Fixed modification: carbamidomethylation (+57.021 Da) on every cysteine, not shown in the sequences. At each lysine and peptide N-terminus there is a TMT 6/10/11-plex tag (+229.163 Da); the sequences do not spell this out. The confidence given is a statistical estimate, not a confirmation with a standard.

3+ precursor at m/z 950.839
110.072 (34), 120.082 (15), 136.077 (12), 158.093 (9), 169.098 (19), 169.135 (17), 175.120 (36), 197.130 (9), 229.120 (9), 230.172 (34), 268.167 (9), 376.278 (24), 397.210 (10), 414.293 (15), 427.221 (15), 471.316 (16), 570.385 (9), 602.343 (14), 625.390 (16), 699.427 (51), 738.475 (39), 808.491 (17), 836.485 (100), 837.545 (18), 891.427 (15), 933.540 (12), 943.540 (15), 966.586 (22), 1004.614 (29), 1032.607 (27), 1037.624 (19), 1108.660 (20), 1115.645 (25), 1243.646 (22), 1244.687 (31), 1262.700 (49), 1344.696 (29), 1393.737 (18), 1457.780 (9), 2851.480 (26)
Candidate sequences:
  LQVEHPVTEMITGQDLVEWQLR [0.99]
Chemical formula: C124[13C]4H205N32[15N]O38S
Monoisotopic mass: 2849.4949 Da
Matched intensity: 70%
Bond coverage: 13 of 21
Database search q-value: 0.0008
Precursor neutral mass: 2849.495 Da
Fragment assignments: 175.120 is y1, 602.343 is y4, 943.540 is y7, 1243.646 is y10, 1344.696 is y11, 1457.780 is y12, 471.316 is b2, 570.385 is b3, 699.427 is b4, 836.485 is b5, 933.540 is b6, 1032.607 is b7, 1262.700 is b9, 1393.737 is b10, 158.093 is y1-NH3, 1115.645 is b8-H2O, 1244.687 is b9-H2O, 808.491 is a5, 1004.614 is a7, 169.135 is internal PV-CO, 197.130 is internal PV, 229.120 is internal VE, 427.221 is internal PVTE, 110.072 is imm H, 230.172 is whole tag

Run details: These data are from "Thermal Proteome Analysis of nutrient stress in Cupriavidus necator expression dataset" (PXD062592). organism=Cupriavidus necator H16. Conditions of this sample: strain: H16; material: cells. Protease used: trypsin. Data acquired on Q Exactive. Charge deconvolution was applied to those fragments whose charge was readable.